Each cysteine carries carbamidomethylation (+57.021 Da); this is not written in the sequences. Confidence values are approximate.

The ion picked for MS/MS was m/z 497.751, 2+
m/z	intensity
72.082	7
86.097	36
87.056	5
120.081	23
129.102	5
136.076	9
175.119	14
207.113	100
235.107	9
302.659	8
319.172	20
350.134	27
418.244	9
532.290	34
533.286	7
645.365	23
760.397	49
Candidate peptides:
* SFDLNVSGR, near certain, 99%
Modifications: none; Formula: C42H67N13O15; Theoretical neutral mass: 993.4880 Da; Bonds covered: 6 of 8; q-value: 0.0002; Precursor neutral mass: 993.487 Da; Stretches of unproven order: S1-F2, S7-G8
Fragment ions:
ion	m/z
y_1	175.119
y_3	319.172
y_4	418.244
y_5	532.290
y_6	645.365
y_7	760.397
b_2	235.107
b_3	350.134
a_2	207.113
imm V	72.082
imm L/I	86.097
imm N	87.056
imm F	120.081

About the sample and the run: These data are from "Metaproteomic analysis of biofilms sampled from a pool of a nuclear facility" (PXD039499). Experimental condition: organism: biofilm bacterial community (Sphingomonas, Caulobacter, Acidovorax); material: biofilm scraped from pool wall; setting: storage pool for radioactive materials in a nuclear facility. The digestion used trypsin. Instrument used: Q Exactive HF.